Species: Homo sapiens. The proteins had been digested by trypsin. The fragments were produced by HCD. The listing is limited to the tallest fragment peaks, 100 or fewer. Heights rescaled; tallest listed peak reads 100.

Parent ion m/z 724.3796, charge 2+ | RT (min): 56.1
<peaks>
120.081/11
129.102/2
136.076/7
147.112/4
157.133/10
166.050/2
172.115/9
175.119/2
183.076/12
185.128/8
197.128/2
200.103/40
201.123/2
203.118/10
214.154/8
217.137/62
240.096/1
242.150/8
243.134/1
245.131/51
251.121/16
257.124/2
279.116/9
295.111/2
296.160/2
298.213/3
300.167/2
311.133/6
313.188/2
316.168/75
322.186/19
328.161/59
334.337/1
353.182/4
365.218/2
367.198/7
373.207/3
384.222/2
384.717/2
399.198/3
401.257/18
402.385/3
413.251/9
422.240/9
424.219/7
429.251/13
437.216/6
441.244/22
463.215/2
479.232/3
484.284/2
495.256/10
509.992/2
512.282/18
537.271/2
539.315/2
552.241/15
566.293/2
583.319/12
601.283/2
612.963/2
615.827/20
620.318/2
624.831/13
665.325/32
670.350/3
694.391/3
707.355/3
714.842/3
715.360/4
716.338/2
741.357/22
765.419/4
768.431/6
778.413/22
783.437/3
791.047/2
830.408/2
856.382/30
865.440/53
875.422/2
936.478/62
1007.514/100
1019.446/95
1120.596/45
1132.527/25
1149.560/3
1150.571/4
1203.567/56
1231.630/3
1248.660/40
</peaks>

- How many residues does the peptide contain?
  13 residues.

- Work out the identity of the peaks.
  175.119	y1
322.186	y2
437.216	y3
552.241	y4
665.325	y5
778.413	y6
865.440	y7
936.478	y8
1007.514	y9
1120.596	y10
1248.660	y11
624.831	y11++
200.103	b2
328.161	b3
441.244	b4
512.282	b5
583.319	b6
670.350	b7
783.437	b8
1231.630	y11-NH3
615.827	y11-H2O++
183.076	b2-NH3
311.133	b3-NH3
424.219	b4-NH3
495.256	b5-NH3
566.293	b6-NH3
765.419	b8-H2O
300.167	a3
413.251	a4
484.284	a5
157.133	internal IA-CO
185.128	internal IA
201.123	internal SI
214.154	internal QI-CO
242.150	internal QI
257.124	internal QQ
313.188	internal QIA
384.222	internal QIAA
120.081	F immonium

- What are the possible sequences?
  AQQIAASILDDFR (confident)